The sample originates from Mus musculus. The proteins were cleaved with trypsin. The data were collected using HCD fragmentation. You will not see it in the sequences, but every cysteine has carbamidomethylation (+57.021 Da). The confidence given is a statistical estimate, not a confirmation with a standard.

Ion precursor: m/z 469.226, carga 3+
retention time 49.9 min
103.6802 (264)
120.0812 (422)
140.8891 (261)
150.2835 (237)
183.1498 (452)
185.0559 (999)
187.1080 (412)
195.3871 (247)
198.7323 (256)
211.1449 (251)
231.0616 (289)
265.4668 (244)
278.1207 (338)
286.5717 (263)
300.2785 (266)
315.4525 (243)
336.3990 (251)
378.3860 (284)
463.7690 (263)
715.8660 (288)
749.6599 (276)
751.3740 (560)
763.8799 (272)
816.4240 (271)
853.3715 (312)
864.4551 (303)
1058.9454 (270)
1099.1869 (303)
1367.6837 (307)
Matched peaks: [(751.3740, "y5"), (864.4551, "y6"), (231.0616, "b2")]
First choice: DDDVPLMWRMK
Confidence: 90%
Other contenders: n/a
Modified residues: none | Chemical formula: C61H96N16O18S2 | Calculated mass: 1404.6530 Da | Intensity explained: 12% | Organism: Mus musculus | Residues whose order the peaks leave open: D3-P5, M7-K11